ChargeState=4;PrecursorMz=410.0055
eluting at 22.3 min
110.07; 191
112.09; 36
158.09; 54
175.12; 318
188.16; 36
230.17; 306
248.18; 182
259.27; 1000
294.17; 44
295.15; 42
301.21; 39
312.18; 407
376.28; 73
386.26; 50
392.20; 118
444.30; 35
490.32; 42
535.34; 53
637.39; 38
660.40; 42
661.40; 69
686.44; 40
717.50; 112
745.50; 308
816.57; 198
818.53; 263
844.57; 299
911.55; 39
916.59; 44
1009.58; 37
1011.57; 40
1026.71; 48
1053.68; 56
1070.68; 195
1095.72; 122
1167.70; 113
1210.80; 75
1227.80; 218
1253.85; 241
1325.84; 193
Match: (+229.16)-ASK(+229.16)VPLRDHR
Probability correct: 0.99
Modifications: a TMT 6/10/11-plex tag on the N-terminus and a TMT 6/10/11-plex tag on K3
Formula: C66[13C]8H127N21[15N]2O18
Monoisotopic mass: 1635.9939 Da
Error: -0.6 ppm
Intensity explained: 45%
Cleavages seen: 6 of 9
Species: Bacillus subtilis
Precursor neutral mass: 1635.993 Da
Fragment annotation: y1 175.12; y2 312.18; b1 301.21; b3 745.50; b4 844.57; b7 1210.80; b8 1325.84; y1-NH3 158.09; y2-H2O 294.17; y2-NH3 295.15; a3 717.50; a4 816.57; H immonium 110.07; R-NH3 immonium 112.09; whole tag 230.17

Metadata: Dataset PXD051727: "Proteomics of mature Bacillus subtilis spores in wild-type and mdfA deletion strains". The sample was obtained from Bacillus subtilis PY79. Experimental condition: strain: PY79; material: mature spores; extract: high pH reversed-phase peptide fraction; fraction: 7. Protease: trypsin. Spectra from Orbitrap Fusion.